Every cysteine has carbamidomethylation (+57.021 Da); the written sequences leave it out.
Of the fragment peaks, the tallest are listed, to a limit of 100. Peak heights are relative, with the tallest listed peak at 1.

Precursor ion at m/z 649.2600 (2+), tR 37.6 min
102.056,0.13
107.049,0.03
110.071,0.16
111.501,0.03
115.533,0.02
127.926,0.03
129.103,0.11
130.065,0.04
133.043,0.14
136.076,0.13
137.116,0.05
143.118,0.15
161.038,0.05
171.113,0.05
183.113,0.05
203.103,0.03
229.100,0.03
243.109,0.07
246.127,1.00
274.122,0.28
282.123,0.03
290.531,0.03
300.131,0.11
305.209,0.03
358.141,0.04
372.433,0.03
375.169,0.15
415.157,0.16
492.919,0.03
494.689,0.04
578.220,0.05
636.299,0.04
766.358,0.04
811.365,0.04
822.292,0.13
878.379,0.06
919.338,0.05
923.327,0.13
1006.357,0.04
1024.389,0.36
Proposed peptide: CLTTDEYDGHS 0.90
Bond coverage: 7 of 10
Organism: Homo sapiens
Explained peaks: y2+ (243.109); y3+ (300.131); y4+ (415.157); y5+ (578.220); y7+ (822.292); y9+ (1024.389); b2+ (274.122); b3+ (375.169); y3-H2O+ (282.123); a1+ (133.043); a2+ (246.127); int. TT (203.103); imm(E) (102.056); imm(H) (110.071); imm(Y) (136.076)

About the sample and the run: The analysed material came from Homo sapiens. The technique used to fragment the peptides was HCD.